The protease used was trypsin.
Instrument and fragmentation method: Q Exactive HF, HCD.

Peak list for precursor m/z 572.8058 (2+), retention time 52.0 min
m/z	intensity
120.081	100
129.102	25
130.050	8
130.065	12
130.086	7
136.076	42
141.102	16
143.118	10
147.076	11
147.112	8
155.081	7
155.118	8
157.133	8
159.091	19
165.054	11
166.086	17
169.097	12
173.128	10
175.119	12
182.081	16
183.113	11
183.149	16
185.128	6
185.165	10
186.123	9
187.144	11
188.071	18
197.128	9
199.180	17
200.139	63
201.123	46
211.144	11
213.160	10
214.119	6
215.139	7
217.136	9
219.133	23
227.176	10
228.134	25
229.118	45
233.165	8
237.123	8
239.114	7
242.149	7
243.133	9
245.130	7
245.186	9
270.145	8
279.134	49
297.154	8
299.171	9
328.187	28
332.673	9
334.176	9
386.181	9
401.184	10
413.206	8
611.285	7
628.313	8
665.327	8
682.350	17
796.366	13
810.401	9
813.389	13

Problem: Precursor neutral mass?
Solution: Take the m/z, subtract 1.00728, multiply what remains by 2, and you get 1143.597 Da.

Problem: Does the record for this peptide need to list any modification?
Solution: Modifications to report: none.

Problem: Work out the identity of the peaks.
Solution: [(219.133, "y2 +LS"), (228.134, "b2 +NI"), (299.171, "b3 +A"), (682.350, "b7"), (813.389, "b8 +M"), (201.123, "y2-H2O"), (665.327, "b7-NH3"), (796.366, "b8-NH3"), (200.139, "a2"), (270.145, "int(PTA)"), (401.184, "int(PTAM)")]

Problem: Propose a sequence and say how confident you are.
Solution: NIANPTAMLLS
Certainty: confident

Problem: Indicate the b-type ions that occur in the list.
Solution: b2, b3, b7 and b8.

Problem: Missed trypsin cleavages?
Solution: The peptide contains none.